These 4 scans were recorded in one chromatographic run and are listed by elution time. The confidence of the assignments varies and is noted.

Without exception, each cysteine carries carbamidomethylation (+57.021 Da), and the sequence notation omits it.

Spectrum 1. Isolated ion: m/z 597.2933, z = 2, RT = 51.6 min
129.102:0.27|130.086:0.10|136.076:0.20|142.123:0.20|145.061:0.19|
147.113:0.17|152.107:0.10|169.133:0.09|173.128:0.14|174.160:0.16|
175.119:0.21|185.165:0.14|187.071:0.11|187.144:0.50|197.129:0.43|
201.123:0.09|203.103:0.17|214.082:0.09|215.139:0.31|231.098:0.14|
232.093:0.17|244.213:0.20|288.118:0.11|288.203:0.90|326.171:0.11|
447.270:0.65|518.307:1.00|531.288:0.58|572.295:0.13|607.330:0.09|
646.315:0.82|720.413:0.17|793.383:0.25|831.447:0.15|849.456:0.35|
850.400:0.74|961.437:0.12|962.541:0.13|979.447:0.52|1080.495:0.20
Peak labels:
175.119 y1
288.203 y2
531.288 y5
646.315 y6
793.383 y7
850.400 y8
979.447 y9
1080.495 y10
215.139 b2
961.437 y9-H2O
197.129 b2-H2O
326.171 b3-H2O
187.144 a2
187.071 internal EG
203.103 internal TE-CO
231.098 internal TE
288.118 internal TEG
Putative IDs:
1. LTEGFN(+0.98)GADLR	secure, 99%

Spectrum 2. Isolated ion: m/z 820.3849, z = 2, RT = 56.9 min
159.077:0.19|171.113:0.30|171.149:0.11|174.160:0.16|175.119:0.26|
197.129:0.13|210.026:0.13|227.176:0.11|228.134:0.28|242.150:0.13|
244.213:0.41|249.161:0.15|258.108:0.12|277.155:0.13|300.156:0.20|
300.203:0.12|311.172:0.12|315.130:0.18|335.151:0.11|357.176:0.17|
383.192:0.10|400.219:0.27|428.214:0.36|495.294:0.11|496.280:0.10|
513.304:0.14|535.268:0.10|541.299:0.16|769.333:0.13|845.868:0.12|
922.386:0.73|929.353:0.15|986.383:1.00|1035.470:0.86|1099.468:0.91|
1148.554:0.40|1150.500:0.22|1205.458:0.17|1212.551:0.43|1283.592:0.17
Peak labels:
175.119 y1
335.151 y2
535.268 y4
769.333 y6
986.383 y8
1099.468 y9
1212.551 y10
1283.592 y11
171.113 b2
242.150 b3
357.176 b4
428.214 b5
541.299 b6
922.386 y8-CH4SO
1035.470 y9-CH4SO
1148.554 y10-CH4SO
400.219 a5
513.304 a6
227.176 internal IL
258.108 internal AN(+0.98)A
300.156 internal N(+0.98)AI
315.130 internal GAN(+0.98)A
Putative IDs:
1. LGAN(+0.98)AILGCSM(+15.99)SICR	secure, 99%

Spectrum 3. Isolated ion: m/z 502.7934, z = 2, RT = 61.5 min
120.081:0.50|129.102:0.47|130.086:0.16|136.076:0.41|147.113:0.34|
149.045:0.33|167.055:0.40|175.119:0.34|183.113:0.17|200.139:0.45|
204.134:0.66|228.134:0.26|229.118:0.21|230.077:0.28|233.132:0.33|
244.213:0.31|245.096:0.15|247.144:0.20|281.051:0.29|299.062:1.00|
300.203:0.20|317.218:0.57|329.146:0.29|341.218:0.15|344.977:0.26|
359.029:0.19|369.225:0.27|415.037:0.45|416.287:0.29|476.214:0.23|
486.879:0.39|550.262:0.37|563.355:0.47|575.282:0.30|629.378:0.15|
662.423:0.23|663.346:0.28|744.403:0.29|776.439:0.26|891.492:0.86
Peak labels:
147.113 y1
204.134 y2
317.218 y3
416.287 y4
563.355 y5
662.423 y6
891.492 y8
229.118 b2
129.102 y1-H2O
130.086 y1-NH3
329.146 internal N(+0.98)NV
476.214 internal N(+0.98)NVF
120.081 immonium F
Putative IDs:
1. LN(+0.98)NVFVIGK	probable, 85%
2. LNN(+0.98)VFVIGK	outside chance, 10%
Too few site-determining ions to place the modification firmly.

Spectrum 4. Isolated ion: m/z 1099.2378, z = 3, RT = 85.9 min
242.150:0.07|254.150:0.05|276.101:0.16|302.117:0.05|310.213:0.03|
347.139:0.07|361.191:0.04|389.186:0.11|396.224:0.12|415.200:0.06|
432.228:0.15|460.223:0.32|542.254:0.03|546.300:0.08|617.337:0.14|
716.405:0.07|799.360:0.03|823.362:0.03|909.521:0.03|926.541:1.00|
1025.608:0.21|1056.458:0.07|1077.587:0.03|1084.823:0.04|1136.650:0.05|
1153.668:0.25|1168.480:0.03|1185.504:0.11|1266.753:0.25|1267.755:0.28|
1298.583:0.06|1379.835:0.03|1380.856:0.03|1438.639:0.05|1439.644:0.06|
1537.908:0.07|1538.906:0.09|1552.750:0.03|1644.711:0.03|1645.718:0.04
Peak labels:
546.300 y5
617.337 y6
716.405 y7
926.541 y9
1025.608 y10
1153.668 y11
1266.753 y12
1379.835 y13
1537.908 y15
276.101 b3
389.186 b4
460.223 b5
1644.711 b15
909.521 y9-NH3
1136.650 y11-NH3
396.224 b5-CH4SO
361.191 a4
432.228 a5
242.150 internal LQ
310.213 internal VPL
542.254 internal PNTTQ
1267.755 y12+i
1538.906 y15+i
1645.718 b15+i
Putative IDs:
1. GAM(+15.99)LAPNTTQQEQEEIGTILQVPLVAGTVNR isolated at M+1	favoured, 65%
2. GAM(+15.99)LAPN(+0.98)TTQQEQEEIGTILQVPLVAGTVNR	outside chance, 20%
3. another sequence or form	outside chance, 15%

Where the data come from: The biological material was derived from Entamoeba histolytica HM-1:IMSS. Recorded for this sample: strain: HM-1:IMSS; material: trophozoites; genotype: HA-EhRacM overexpression; treatment: DSP crosslinking; medium: BIS medium; extract: anti-HA co-immunoprecipitation eluate. Protease used: trypsin. Which instrument? Orbitrap Fusion Lumos.